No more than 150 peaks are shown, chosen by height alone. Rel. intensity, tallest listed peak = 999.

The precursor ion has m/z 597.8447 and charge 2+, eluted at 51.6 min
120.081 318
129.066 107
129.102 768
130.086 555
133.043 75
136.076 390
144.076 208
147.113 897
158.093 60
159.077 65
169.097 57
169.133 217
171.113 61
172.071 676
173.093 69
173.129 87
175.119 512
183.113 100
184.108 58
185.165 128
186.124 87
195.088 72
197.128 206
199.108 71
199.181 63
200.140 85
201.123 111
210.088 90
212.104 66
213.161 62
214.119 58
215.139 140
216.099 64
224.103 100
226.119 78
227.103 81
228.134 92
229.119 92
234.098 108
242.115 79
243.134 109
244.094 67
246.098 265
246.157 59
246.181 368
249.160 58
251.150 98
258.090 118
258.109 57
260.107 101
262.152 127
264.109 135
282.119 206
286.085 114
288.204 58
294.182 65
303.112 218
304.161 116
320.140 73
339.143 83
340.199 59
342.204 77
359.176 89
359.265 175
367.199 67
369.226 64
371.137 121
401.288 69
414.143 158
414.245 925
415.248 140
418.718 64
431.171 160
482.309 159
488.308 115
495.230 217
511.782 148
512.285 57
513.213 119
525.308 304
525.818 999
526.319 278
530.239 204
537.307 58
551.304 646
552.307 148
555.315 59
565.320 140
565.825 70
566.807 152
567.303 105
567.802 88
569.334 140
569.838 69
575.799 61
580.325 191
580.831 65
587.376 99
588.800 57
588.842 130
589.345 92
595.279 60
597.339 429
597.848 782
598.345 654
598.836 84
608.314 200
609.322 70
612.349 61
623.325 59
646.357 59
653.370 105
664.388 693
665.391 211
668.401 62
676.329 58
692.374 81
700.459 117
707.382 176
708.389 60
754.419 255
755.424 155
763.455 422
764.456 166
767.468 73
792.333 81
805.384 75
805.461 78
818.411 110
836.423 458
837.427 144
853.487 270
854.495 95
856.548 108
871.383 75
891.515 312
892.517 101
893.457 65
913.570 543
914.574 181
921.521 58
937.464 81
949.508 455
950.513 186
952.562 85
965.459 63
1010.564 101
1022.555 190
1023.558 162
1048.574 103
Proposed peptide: GSHGK(fo)IVELVK
Confidence: probable
Modifications: formylation on K5
Precursor error: -1.7 ppm
Backbone bonds with an ion: 10 of 10
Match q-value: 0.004
Protein match: Alpha-1-antiproteinase (SERPINA1, P34955)
Protein positions: 186-196
Taxon: Bos taurus
Stretches of unproven order: none
Ions assigned: 129.10 (y1-H2O+); 130.09 (y1-NH3+); 147.11 (y1+); 246.18 (y2+); 264.11 (b3-H2O+); 282.12 (b3+); 339.14 (b4+); 342.20 (int IVE); 359.27 (y3+); 418.72 (b8++); 488.31 (y4+); 495.23 (b5+); 525.82 (y9++); 526.32 (y9++ M+1); 569.33 (y10++); 569.84 (y10++ M+1); 587.38 (y5+); 588.84 (precursor-H2O++); 589.35 (precursor-H2O++ M+1); 597.85 (precursor++); 598.35 (precursor++ M+1); 608.31 (b6+); 609.32 (b6+ M+1); 700.46 (y6+); 707.38 (b7+); 708.39 (b7+ M+1); 818.41 (b8-H2O+); 836.42 (b8+); 837.43 (b8+ M+1); 856.55 (y7+); 913.57 (y8+); 914.57 (y8+ M+1); 949.51 (b9+); 950.51 (b9+ M+1); 1048.57 (b10+)

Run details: Source organism: Homo sapiens. Conditions of this sample: strain: LX-2; material: hepatic stellate cell lysate (in vitro labeling); comparison: 10 µM DP-PT probe versus 10 µM DP-PT probe plus 50 µM DP. The peptides result from digestion with trypsin. The peptide ions were fragmented by HCD; the mass spectrometer was Q Exactive.